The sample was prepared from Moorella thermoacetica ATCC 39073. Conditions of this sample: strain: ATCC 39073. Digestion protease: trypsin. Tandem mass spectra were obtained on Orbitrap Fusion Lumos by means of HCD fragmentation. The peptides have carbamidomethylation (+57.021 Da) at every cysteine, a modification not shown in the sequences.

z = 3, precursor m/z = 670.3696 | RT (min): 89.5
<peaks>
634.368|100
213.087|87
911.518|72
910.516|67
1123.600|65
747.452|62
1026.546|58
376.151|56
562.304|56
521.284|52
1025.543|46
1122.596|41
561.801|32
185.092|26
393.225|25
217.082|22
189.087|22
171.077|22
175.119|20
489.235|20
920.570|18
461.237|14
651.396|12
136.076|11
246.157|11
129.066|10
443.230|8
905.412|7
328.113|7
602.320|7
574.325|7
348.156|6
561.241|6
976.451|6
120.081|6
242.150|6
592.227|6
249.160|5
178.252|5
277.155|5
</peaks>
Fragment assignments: {"561.241": "y5", "905.412": "y9", "976.451": "y10 +A", "651.396": "b6", "920.570": "b9 +VLG", "175.119": "b3-H2O++", "634.368": "b6-NH3", "120.081": "Imm-F"}
Assignment: IRPGQVVLGLASSGLHSNGF
ID confidence: 85%
Close rivals: -
Modified residues: none | Molecular formula: C89H145N27O26 | Theoretical neutral mass: 2008.0854 Da | Precursor error: +0.8 ppm | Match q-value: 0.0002 | Measured neutral mass: 2008.087 Da | Order taken from the database: I1-V6, V7-G9, S12-L15, H16-F20